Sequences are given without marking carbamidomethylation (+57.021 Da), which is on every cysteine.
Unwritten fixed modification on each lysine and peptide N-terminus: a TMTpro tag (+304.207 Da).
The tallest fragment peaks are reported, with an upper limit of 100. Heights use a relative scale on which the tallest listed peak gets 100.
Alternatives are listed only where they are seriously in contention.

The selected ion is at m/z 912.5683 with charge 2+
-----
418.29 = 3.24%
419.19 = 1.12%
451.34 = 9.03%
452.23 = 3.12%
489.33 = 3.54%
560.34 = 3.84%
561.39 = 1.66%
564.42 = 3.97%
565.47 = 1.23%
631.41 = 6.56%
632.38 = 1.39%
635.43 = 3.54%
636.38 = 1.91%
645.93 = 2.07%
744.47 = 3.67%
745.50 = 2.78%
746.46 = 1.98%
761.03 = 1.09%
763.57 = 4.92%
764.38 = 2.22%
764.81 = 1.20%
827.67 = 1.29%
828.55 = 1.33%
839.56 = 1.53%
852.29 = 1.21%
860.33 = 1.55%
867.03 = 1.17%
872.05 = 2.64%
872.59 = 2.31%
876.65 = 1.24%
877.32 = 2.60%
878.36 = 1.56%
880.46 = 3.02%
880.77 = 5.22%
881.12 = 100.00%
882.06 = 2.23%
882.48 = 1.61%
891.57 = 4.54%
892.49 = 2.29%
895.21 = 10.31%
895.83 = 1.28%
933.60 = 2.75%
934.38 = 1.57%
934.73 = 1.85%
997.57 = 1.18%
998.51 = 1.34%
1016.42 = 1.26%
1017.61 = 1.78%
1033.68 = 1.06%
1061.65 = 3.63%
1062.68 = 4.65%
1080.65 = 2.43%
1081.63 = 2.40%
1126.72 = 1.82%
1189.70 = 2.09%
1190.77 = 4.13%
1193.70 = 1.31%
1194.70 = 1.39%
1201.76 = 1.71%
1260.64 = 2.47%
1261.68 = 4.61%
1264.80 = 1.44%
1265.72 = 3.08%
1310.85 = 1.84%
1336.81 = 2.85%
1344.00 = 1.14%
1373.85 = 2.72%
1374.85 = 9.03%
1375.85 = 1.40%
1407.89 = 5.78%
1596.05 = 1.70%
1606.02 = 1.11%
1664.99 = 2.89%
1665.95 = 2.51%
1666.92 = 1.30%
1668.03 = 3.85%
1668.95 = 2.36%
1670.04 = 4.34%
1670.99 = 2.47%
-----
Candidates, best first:
1) LAAALM[+15.9949]GIQAIK [secure, 99%]
Theoretical neutral mass: 1823.1200 Da | Mass error: +1.1 ppm | Taxon: Streptomyces formicae
Assigned peaks:
mz,ion
451.34,y1
564.42,y2
635.43,y3
763.57,y4
933.60,y6
1080.65,y7
418.29,b1
489.33,b2
560.34,b3
631.41,b4
744.47,b5
891.57,b6
1061.65,b8
1189.70,b9
1260.64,b10
1373.85,b11
1062.68,y7-H2O
419.19,b1 isotope
452.23,y1 isotope
561.39,b3 isotope
565.47,y2 isotope
632.38,b4 isotope
636.38,y3 isotope
764.38,y4 isotope
892.49,b6 isotope

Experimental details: Organism of origin: Streptomyces formicae. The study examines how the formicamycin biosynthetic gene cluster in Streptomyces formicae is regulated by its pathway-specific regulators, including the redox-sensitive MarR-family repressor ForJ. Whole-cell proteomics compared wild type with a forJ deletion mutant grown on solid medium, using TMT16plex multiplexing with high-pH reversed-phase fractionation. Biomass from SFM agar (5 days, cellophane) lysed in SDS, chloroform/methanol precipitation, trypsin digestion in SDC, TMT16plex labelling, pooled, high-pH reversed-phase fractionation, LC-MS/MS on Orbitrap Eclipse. Sample conditions: material: whole-cell biomass; medium: SFM agar; time: 5 days growth. The digestion used trypsin. Setup: Orbitrap Eclipse, CID. Expect fragment mass errors of up to 0.5 m/z.